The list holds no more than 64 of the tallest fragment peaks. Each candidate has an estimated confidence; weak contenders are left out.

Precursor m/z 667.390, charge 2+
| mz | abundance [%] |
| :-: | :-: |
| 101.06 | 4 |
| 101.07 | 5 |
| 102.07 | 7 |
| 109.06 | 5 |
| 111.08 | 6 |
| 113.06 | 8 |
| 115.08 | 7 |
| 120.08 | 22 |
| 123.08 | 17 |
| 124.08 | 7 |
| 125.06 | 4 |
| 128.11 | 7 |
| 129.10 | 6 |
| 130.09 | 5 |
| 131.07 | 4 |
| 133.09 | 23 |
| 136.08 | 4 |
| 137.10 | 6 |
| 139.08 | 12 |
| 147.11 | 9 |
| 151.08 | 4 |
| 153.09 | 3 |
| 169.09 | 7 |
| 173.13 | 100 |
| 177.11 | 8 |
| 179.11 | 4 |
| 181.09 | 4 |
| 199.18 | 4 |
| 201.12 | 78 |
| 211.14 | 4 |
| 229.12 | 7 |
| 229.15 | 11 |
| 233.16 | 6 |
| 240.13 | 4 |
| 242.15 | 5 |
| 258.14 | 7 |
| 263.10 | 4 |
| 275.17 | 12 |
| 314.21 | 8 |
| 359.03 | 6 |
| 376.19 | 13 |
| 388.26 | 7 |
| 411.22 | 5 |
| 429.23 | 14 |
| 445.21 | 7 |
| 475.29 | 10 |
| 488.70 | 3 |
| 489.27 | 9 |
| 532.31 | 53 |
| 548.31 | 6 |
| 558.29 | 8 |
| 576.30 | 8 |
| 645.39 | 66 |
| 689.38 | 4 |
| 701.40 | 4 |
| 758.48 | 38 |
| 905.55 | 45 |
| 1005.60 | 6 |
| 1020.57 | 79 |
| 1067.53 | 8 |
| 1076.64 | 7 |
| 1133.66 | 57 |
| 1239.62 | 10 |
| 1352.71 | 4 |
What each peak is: 147.11 -> y1 +K, 275.17 -> y2 +Q, 388.26 -> y3 +L, 475.29 -> y4 +S, 532.31 -> y5 +G, 645.39 -> y6 +L, 758.48 -> y7 +I, 905.55 -> y8 +F, 1020.57 -> y9 +D, 1133.66 -> y10 +L, 201.12 -> b2 +SL, 314.21 -> b3 +L, 429.23 -> b4 +D, 576.30 -> b5 +F, 689.38 -> b6 +I, 129.10 -> y1-18, 130.09 -> y1-17, 258.14 -> y2-17, 411.22 -> b4-18, 558.29 -> b5-18, 173.13 -> a2, 548.31 -> a5, 229.12 -> internal LD, 242.15 -> internal LQ, 263.10 -> internal DF, 376.19 -> internal LDF, 489.27 -> internal LLDF, 101.07 -> Imm-Q, 120.08 -> Imm-F
Peptide: SLLDFILGSLQK
Estimated confidence: almost certain
PTMs: none; Formula: C62H104N14O18; Monoisotopic mass: 1332.7653 Da; Bond coverage: 10 of 11; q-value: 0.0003; Neutral mass: 1332.765 Da; Order not fixed by the main ion series: S1-L2

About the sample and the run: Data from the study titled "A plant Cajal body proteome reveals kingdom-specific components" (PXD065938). The origin of the sample is Nicotiana benthamiana. The sample: material: leaf nuclear fractions and isolated Cajal bodies; extract: fluorescence-activated sorted nuclei and particles, crosslink reversed; method: label-free, Orbitrap Exploris 480, top20 HCD; pooled peak list. The digestion used trypsin. Where isotope peaks gave a fragment's charge, it was converted to its singly charged m/z.